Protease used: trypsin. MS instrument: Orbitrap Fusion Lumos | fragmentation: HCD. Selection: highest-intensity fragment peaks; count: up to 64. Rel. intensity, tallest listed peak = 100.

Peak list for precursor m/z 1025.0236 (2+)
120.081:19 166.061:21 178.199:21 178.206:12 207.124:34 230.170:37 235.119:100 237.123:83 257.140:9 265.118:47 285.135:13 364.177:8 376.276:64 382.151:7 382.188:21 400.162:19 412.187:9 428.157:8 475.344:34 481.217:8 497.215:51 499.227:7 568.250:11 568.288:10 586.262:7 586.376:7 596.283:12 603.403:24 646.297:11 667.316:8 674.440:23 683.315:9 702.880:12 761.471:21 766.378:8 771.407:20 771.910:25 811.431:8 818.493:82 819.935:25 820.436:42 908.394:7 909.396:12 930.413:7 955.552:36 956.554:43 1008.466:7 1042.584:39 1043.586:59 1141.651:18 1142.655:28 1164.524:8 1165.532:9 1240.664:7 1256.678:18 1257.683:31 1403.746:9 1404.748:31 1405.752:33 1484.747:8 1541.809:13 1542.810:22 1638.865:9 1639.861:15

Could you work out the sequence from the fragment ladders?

The precursor ion (m/z 1025.0236, charge 2+) has a neutral mass of 2048.033 Da.

The y series is read from the C-terminus and starts from water plus a proton (19.018):
y1 376.276: +357.258 = K(+229.16)
y2 475.344: +99.068 = V
y3 603.403: +128.059 = Q
y4 674.440: +71.037 = A
y5 761.471: +87.031 = S
y6 818.493: +57.022 = G
y7 955.552: +137.059 = H
y8 1042.584: +87.032 = S
y9 1141.651: +99.067 = V
y10 1256.678: +115.027 = D
y11 1403.746: +147.068 = F
Delta mass, final y ion to intact peptide (MH+): 645.29 = an unresolved gap

b series, read from the N-terminus, beginning at a proton (1.007):
b2 265.118: +264.111 = a gap consistent with T + Y
b3 412.187: +147.069 = F
b5 646.297: +234.110 = a gap consistent with A + Y, or F + S, or H + P
b7 908.394: +262.097 = a gap consistent with D + F, or M + M

Together the steps give (264.111 Da)F(234.110 Da)FDVSHGSAQVK[TMT6plex], with each open stretch written as its mass.

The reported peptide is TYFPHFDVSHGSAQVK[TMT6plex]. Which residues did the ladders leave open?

- TY: calculated 264.111, observed 264.111
- PH: calculated 234.112, observed 234.110
Its calculated mass is 2048.032 Da, and the precursor gives 2048.033.

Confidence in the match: very high
Matched peaks:
* 376.276 = y1
* 475.344 = y2
* 603.403 = y3
* 674.440 = y4
* 761.471 = y5
* 818.493 = y6
* 955.552 = y7
* 1042.584 = y8
* 1141.651 = y9
* 1256.678 = y10
* 1403.746 = y11
* 265.118 = b2
* 412.187 = b3
* 646.297 = b5
* 908.394 = b7
* 586.376 = y3-NH3
* 237.123 = a2
* 382.188 = internal-FPH
* 400.162 = internal-HFD
* 497.215 = internal-PHFD
* 499.227 = internal-HFDV
* 596.283 = internal-PHFDV
* 683.315 = internal-PHFDVS
* 120.081 = immonium F
* 230.170 = tag ion
* 956.554 = y7 isotope